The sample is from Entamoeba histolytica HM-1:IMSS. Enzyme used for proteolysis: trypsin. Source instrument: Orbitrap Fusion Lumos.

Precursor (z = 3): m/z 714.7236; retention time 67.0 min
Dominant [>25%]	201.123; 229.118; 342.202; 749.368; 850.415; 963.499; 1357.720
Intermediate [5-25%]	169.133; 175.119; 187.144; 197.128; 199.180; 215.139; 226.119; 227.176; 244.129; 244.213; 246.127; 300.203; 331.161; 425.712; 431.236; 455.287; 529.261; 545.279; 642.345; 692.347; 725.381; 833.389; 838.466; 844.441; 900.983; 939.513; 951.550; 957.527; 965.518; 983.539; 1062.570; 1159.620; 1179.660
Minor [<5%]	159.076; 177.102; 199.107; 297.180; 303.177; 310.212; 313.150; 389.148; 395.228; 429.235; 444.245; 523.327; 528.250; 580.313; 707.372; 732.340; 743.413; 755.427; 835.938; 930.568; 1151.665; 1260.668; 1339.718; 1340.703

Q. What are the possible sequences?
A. DILLSDKPTPVITGFNQQR (prob. 0.99)

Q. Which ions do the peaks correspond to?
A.
int. TG 159.076
int. PV-28 169.133
y1 175.119
int. IT-28 187.144
int. PV 197.128
int. PT 199.107
int. IL-28 199.180
a2 201.123
int. IT 215.139
int. IL 227.176
b2 229.118
int. DK 244.129
y2 303.177
int. PVI 310.212
int. SDK-18 313.150
int. SDK 331.161
b3 342.202
int. PTPV 395.228
y7^2 425.712
int. LLSD 429.235
y3 431.236
int. LSDK 444.245
b4 455.287
y4-17 528.250
y4 545.279
y10^2 580.313
y5 692.347
y6-17 732.340
y13^2 743.413
y6 749.368
y7-17 833.389
y15^2 844.441
y7 850.415
y16^2 900.983
y17^2 957.527
y8 963.499
b9 983.539
y9 1062.570
a11 1151.665
y10 1159.620
b11 1179.660
y11 1260.668
y12-18 1339.718
y12-17 1340.703
y12 1357.720

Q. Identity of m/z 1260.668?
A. m/z 1260.668, ion y11, the last 11 residues (TPVITGFNQQR), charge 1+.

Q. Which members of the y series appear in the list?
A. y1, y2, y3, y4, y5, y6, y7, y8, y9, y10, y11, y12, y13, y15, y16 and y17.

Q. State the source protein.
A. Adapter-related protein complex 3 (AP-3) subunit, putative (EHI_083430, B1N424), residues 577 to 595.